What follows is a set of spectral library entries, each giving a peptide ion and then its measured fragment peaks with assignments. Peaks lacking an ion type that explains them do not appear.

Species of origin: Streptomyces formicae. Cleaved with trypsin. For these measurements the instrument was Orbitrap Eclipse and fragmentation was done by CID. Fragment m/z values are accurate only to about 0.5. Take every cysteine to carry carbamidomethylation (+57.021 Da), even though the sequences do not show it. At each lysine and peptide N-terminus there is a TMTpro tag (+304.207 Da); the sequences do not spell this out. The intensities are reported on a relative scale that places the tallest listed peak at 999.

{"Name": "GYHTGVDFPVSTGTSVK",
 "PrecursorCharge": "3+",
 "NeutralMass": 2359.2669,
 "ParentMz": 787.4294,
 "mz": [451.35,591.30,517.74,1181.55,689.68,1182.52,1179.67,896.53,983.61,733.37,738.42,550.37,637.34,795.59,946.46,590.33,1034.47,905.93,984.55,955.95,639.82,774.36],
 "relInt": [999,761,632,626,598,550,485,463,429,420,398,376,363,361,351,312,293,291,291,266,248,244],
 "assignment": ["y1","b8^2","b7^2","b8","b10^2","b8+i","y9","y6","y7","b11^2","y4","y2","y3","y5","b16-H2O^2","y9^2","b7","b15^2","y7+i","b16^2","b9^2","b12-H2O^2"]}
Conf.: firm